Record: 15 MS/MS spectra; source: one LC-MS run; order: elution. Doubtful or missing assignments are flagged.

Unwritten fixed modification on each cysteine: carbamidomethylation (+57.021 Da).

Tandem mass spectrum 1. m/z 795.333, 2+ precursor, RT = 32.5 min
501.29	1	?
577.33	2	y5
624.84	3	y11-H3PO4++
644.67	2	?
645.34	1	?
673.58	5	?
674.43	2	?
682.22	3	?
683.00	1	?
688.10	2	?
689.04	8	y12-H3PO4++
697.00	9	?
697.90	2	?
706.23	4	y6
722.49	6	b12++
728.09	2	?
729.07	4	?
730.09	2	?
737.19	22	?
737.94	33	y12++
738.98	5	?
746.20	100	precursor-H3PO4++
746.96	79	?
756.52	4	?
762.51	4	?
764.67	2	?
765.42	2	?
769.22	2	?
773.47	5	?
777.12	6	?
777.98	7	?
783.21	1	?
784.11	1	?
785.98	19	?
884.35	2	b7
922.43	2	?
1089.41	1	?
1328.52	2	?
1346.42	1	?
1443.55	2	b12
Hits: {"DKKES[+79.9663]TDESEVDK": "95%"}

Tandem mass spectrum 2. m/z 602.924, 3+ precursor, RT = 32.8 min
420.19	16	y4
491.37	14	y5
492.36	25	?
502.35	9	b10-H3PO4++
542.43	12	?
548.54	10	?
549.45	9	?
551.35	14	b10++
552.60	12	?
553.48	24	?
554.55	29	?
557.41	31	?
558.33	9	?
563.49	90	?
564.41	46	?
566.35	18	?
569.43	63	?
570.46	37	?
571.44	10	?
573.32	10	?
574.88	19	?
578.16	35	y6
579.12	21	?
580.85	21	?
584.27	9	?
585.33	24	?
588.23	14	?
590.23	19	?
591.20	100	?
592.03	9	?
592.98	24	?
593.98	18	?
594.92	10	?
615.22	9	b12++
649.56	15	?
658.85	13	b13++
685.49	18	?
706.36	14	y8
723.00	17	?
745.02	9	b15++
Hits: {"SRTGSES[+79.9663]SQTGASATSGR": "25%", "SRTGS[+79.9663]ESSQTGASATSGR": "20%", "S[+79.9663]RTGSESSQTGASATSGR": "20%", "SRT[+79.9663]GSESSQTGASATSGR": "10%"}

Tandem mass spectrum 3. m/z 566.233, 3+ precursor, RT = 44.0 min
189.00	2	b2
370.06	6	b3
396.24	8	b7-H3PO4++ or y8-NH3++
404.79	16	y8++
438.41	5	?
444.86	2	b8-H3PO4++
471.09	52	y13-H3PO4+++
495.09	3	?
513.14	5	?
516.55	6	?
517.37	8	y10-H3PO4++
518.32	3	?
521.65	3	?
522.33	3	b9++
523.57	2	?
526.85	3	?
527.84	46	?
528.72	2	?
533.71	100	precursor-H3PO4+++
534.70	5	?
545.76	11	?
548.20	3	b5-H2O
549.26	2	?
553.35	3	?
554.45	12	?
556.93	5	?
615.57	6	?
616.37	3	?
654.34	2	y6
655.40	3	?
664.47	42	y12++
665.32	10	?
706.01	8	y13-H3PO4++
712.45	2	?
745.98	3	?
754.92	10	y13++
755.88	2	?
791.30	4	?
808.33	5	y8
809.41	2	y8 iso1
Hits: {"TST[+79.9663]PVRS[+79.9663]PGGSTMMK": "80%"}

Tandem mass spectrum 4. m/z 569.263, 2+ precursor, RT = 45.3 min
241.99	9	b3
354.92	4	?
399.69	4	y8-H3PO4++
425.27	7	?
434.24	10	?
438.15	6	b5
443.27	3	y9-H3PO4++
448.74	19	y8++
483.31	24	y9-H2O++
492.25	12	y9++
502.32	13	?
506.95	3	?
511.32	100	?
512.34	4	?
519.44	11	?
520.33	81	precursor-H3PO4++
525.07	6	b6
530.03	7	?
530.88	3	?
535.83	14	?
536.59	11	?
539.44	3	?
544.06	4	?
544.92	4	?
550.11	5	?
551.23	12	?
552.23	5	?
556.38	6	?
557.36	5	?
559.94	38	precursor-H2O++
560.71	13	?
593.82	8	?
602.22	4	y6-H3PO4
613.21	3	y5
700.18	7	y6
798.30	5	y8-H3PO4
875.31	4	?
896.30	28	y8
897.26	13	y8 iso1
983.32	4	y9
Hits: {"GPSPVSS[+79.9663]EGIK": "95%", "GPSPVS[+79.9663]SEGIK": "5%"}

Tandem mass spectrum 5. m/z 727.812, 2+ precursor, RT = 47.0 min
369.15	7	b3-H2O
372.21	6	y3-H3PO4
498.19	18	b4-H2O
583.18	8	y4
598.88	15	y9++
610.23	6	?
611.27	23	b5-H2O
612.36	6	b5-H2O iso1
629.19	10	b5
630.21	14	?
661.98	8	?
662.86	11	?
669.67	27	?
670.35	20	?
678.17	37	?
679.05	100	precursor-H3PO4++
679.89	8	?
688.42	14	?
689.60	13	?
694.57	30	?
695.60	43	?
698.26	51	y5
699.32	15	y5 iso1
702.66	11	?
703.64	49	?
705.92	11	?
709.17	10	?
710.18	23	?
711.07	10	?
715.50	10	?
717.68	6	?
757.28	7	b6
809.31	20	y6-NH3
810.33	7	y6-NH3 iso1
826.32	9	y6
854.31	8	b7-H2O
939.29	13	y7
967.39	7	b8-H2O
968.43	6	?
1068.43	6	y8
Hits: {"EEQELQDIQS[+79.9663]R": "99%"}

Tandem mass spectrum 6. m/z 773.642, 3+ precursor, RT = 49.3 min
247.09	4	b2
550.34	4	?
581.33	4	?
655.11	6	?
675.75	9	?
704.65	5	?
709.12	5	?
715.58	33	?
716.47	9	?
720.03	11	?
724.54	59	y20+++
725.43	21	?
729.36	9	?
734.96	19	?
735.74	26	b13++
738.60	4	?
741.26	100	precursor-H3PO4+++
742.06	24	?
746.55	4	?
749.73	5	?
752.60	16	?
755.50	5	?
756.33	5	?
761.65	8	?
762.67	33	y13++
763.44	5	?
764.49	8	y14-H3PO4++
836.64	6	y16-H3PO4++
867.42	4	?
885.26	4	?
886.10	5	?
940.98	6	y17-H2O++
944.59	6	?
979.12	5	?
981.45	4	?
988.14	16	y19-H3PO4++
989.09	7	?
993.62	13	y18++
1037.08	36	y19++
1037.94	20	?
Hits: {"M[+15.9949]VSSEGSTES[+79.9663]EHLEGMEAGQK": "55%", "M[+15.9949]VSSEGS[+79.9663]TESEHLEGMEAGQK": "15%", "M[+15.9949]VSSEGST[+79.9663]ESEHLEGMEAGQK": "10%", "M[+15.9949]VSS[+79.9663]EGSTESEHLEGMEAGQK": "5%"}

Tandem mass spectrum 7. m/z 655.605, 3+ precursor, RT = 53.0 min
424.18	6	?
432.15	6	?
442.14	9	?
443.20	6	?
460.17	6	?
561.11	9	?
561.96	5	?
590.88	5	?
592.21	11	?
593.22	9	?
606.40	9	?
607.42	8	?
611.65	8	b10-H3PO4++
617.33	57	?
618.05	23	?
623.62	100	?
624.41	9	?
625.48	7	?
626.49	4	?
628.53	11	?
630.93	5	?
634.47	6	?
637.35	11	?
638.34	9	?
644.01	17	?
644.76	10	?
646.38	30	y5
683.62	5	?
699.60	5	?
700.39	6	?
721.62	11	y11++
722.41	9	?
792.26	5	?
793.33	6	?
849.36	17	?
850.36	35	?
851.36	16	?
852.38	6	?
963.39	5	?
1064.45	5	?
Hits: {"QNS[+79.9663]LEYM[+15.9949]DQNDDRLK": "55%"}

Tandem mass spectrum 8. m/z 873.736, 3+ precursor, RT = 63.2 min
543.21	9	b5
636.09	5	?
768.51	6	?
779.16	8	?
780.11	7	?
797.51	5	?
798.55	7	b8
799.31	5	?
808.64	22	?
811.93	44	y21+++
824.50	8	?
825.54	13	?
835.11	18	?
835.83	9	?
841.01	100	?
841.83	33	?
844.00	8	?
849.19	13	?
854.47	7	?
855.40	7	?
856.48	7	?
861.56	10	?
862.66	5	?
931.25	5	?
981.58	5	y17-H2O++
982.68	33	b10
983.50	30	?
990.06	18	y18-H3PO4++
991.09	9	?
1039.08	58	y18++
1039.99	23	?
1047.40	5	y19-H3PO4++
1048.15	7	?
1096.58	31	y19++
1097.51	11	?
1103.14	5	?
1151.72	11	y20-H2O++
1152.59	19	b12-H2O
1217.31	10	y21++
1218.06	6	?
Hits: {"VSLQDPSALATSKES[+79.9663]S[+79.9663]KDEEPLK": "20%", "VSLQDPSALATS[+79.9663]KESS[+79.9663]KDEEPLK": "20%", "VSLQDPSALATS[+79.9663]KES[+79.9663]SKDEEPLK": "15%", "VSLQDPSALAT[+79.9663]SKESS[+79.9663]KDEEPLK": "5%"}

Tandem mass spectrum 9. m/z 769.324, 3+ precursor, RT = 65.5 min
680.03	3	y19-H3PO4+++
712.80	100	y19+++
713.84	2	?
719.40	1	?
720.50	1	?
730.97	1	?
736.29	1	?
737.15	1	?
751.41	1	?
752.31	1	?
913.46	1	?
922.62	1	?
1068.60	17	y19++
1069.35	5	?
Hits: {"AVPNVDAGS[+79.9663]IISDTERS[+79.9663]DDGK": "15%", "AVPNVDAGSIIS[+79.9663]DTERS[+79.9663]DDGK": "15%", "AVPNVDAGS[+79.9663]IIS[+79.9663]DTERSDDGK": "10%", "AVPNVDAGSIISDT[+79.9663]ERS[+79.9663]DDGK": "5%"}

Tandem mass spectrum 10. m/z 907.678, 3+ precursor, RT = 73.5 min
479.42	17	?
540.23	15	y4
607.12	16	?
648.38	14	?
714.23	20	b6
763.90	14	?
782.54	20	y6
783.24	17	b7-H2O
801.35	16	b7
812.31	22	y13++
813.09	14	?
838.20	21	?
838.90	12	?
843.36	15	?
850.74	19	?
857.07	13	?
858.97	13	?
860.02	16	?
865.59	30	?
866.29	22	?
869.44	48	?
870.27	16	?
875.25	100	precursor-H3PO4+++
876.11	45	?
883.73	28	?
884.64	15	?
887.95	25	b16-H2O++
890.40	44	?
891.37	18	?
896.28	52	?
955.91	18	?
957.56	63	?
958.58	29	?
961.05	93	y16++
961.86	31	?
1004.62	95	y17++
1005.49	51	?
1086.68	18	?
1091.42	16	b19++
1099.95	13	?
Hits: {"SSCSEYSPSIES[+79.9663]DPEGFEIS[+79.9663]PEK": "55%", "SSCSEYSPS[+79.9663]IESDPEGFEIS[+79.9663]PEK": "25%", "SSCSEYS[+79.9663]PSIESDPEGFEIS[+79.9663]PEK": "5%"}

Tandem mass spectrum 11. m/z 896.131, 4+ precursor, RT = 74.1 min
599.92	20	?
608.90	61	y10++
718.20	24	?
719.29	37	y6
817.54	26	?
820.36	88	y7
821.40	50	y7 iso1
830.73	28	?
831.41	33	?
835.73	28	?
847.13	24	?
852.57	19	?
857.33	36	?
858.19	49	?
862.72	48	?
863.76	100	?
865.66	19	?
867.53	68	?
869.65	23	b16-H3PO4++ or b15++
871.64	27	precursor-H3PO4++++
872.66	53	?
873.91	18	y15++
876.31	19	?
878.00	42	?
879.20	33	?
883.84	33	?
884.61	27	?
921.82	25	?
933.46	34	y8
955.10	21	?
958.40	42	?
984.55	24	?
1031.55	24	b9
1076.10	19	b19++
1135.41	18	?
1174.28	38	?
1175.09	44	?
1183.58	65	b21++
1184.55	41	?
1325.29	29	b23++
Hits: {"GKET[+79.9663]PEPLVEEGPQS[+79.9663]PEGESQPWLTDDADQR": "80%", "GKETPEPLVEEGPQS[+79.9663]PEGES[+79.9663]QPWLTDDADQR": "5%"}

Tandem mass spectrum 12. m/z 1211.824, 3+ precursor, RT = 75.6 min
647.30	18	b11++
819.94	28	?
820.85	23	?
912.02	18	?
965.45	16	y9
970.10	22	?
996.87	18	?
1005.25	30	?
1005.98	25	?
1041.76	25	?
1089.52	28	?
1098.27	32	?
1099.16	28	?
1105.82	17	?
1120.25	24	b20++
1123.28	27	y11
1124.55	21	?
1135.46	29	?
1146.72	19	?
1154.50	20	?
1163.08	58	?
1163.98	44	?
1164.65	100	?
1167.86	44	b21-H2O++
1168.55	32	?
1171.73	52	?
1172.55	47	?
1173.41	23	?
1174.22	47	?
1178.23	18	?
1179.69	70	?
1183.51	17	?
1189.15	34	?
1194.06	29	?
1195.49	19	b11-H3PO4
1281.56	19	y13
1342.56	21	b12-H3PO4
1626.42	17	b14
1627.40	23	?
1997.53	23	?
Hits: {"LS[+79.9663]QTASEDS[+79.9663]DVFGEADAIQNNGTSAEDTAVTDSK": "10%", "LS[+79.9663]QTAS[+79.9663]EDSDVFGEADAIQNNGTSAEDTAVTDSK": "10%", "LSQTAS[+79.9663]EDS[+79.9663]DVFGEADAIQNNGTSAEDTAVTDSK": "10%"}

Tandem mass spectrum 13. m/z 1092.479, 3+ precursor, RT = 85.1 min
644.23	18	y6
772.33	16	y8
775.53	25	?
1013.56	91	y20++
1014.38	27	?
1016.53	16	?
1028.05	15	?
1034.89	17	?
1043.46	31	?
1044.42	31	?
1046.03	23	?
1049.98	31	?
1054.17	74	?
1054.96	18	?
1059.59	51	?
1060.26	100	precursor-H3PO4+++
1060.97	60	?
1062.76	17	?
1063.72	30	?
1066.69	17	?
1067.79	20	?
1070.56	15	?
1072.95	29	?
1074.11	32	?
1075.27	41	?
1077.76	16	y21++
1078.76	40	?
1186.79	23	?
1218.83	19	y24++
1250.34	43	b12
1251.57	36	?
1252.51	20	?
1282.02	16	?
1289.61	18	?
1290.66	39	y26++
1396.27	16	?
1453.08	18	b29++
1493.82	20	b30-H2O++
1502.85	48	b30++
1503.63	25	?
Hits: {"SGAWFFGSGPQQPSQDGTLS[+79.9663]DTATGAGSEVPR": "25%", "SGAWFFGSGPQQPS[+79.9663]QDGTLSDTATGAGSEVPR": "10%", "SGAWFFGSGPQQPSQDGT[+79.9663]LSDTATGAGSEVPR": "10%", "SGAWFFGSGPQQPSQDGTLSDT[+79.9663]ATGAGSEVPR": "5%"}

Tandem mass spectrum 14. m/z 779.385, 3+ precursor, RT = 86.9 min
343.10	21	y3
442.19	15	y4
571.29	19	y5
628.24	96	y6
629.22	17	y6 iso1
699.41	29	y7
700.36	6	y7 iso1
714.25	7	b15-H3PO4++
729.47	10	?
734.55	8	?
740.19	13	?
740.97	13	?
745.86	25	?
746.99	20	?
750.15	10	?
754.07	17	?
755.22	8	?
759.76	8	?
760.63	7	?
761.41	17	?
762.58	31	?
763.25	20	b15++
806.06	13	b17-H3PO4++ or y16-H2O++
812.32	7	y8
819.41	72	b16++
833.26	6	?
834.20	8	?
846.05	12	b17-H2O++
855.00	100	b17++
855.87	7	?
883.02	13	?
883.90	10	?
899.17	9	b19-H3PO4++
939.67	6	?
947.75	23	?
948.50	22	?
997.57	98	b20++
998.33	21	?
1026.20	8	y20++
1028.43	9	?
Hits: {"TALPTS[+79.9663]GSSTGELELLAGEVPAR": "35%", "TALPT[+79.9663]SGSSTGELELLAGEVPAR": "15%", "T[+79.9663]ALPTSGSSTGELELLAGEVPAR": "15%", "TALPTSGSS[+79.9663]TGELELLAGEVPAR": "10%"}

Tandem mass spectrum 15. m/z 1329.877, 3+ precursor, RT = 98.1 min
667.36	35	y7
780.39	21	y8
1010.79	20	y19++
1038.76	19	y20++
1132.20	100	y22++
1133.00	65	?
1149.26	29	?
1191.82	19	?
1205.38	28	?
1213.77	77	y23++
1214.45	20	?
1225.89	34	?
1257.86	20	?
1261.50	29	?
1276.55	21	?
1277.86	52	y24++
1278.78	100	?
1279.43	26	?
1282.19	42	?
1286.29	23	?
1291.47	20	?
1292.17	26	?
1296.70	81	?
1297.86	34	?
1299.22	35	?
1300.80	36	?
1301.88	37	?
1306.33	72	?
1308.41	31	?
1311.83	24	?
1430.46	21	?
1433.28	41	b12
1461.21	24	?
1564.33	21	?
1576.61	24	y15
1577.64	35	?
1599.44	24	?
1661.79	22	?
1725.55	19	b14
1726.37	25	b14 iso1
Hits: {"NMQPTES[+79.9663]ADS[+79.9663]LVEYGEGDQSIFNEDGSFIGAYTGAK": "30%", "NMQPT[+79.9663]ESADS[+79.9663]LVEYGEGDQSIFNEDGSFIGAYTGAK": "15%", "NMQPT[+79.9663]ES[+79.9663]ADSLVEYGEGDQSIFNEDGSFIGAYTGAK": "10%"}

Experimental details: The sample originates from Mus musculus. The sample: material: hippocampus; time: 9 months of age; extract: TiO2-enriched phosphopeptides. Proteins were cut into peptides with trypsin. Instrument: LTQ Orbitrap Elite (fragmentation by CID). Expect fragment mass errors of up to 0.5 m/z.